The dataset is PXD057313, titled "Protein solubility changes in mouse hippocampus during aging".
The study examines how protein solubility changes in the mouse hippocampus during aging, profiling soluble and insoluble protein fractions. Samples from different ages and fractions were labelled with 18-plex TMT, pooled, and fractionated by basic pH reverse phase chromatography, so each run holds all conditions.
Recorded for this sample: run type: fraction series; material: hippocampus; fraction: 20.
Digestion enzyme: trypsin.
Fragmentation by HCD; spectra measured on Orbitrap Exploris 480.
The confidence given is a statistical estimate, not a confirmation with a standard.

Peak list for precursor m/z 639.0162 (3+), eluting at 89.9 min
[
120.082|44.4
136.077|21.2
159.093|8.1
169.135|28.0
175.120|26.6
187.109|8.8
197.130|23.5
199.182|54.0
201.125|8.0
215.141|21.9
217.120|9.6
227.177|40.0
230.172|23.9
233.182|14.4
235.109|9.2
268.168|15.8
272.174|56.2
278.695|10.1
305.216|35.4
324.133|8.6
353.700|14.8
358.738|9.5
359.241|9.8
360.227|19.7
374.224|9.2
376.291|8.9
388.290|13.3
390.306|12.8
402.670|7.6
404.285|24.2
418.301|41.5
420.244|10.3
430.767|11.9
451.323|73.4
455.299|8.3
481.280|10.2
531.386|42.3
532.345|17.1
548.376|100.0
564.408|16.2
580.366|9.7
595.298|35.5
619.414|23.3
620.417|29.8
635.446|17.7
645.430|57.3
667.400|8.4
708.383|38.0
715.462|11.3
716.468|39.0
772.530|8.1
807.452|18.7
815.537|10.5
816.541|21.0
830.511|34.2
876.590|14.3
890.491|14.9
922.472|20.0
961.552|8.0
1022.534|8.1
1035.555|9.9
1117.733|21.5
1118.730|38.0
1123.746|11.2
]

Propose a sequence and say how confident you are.
[TMTpro]-LINANMM[Oxidation]VLGHEPR
Probability correct: 98%
Close rivals: none in contention

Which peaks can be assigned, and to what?
645.430: b_3, 272.174: y_2, 531.386: b_2, 418.301: b_1, 716.468: b_4, 708.383: y_6, 595.298: y_5, 305.216: intact tag, 830.511: b_5, 175.120: y_1, 807.452: y_7, 890.491: y_8-CH4SO, 390.306: a_1, 324.133: int GHE, 961.552: b_6

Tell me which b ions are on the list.
b1, b2, b3, b4, b5 and b6.

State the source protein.
26S proteasome non-ATPase regulatory subunit 14 (Psmd14, O35593), residues 162 to 175.